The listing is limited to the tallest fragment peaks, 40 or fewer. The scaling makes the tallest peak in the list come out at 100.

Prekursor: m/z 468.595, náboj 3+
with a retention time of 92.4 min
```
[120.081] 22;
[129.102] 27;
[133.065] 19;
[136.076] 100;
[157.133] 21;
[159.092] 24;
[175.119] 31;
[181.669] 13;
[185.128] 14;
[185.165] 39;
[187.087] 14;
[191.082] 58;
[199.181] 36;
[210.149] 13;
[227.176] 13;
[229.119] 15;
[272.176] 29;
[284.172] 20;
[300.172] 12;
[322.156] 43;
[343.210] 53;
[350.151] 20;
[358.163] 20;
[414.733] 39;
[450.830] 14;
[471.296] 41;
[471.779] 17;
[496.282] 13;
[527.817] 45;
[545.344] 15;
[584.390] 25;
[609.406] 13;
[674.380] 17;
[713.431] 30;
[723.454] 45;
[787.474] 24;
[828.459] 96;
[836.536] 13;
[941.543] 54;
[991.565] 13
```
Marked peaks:
ion	m/z
y1 +R	175.119
y3 +PA	343.210
y5 +IK	584.390
y6 +E	713.431
y7 +D	828.459
y7^2	414.733
y8 +I	941.543
y9^2 +I	527.817
b2 +YW	350.151
a2	322.156
int(II-CO)	199.181
int(II)	227.176
int(ID)	229.119
int(WI-CO)	272.176
int(WI)	300.172
int(IDE)	358.163
Y immonium	136.076
W immonium	159.092
Peptide: YWIIDEIKPAR [almost certain]
Mods: none
Molecular formula: C67H102N16O17
Explained intensity: 59%
Bond coverage: 7 of 10
Protein's organism: Mycobacterium tuberculosis
Measured neutral mass: 1402.763 Da
Order not fixed by the main ion series: Y1-W2, I7-K8, P9-A10

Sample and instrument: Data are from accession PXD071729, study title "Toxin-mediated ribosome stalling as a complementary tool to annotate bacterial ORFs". Taxon: Mycobacterium tuberculosis H37Rv. Protease: trypsin. Data were collected on Orbitrap Eclipse.